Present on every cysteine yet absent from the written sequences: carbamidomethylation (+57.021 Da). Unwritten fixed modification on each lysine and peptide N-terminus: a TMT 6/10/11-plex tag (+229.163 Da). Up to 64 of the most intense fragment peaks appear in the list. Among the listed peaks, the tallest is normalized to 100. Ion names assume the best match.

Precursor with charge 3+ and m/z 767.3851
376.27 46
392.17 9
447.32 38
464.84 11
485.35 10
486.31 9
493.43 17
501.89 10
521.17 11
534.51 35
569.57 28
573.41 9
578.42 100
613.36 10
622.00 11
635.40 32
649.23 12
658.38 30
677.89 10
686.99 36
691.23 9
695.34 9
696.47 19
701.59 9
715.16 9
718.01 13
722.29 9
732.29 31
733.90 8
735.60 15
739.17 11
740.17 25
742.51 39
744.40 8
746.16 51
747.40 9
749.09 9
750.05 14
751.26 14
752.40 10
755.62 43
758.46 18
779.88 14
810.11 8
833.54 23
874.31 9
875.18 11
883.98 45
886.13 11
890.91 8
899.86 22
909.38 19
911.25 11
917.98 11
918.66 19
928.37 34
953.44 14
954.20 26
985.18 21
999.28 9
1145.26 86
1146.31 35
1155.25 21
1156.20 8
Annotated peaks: y1 +K = 376.27, y2 +A = 447.32, y3 +S = 534.51, y4 +T = 635.40, y8^2+ = 578.42, y9^2+ +C = 658.38, y10^2+ +G = 686.99, y11^2+ +W = 779.88, b3 +ALA = 485.35, b4 +Q = 613.36, b5 +E = 742.51, b6 +W = 928.37, b8^2+ +GC = 573.41, b9^2+ +P = 622.00, b10^2+ +F = 695.34, b12^2+ +M(ox)E = 833.54, b13^2+ +T = 883.98, b14-H2O^2+ = 918.66
Match: ALAQEWGCPFM(ox)ETSAK (0.99)
Theoretical neutral mass: 2299.1383 Da; Mass error: -2.1 ppm; Matched intensity: 41%; Bonds covered: 12 of 15; Protein: Ras-related protein Rap-2c (RAP2C, Q9Y3L5); Protein's organism: Homo sapiens; Observed mass: 2299.133 Da

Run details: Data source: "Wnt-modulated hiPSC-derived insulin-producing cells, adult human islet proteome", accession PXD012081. The biological material was derived from Homo sapiens. Sample details: run type: fraction series; material: hiPSC-derived pancreatic endocrine cells and adult pancreatic islets (mixed in TMT pool); extract: basic pH reversed-phase peptide fraction. Proteolysis was carried out with trypsin. Instrument: Orbitrap Fusion; fragmentation: CID. Fragment m/z values are accurate only to about 0.5.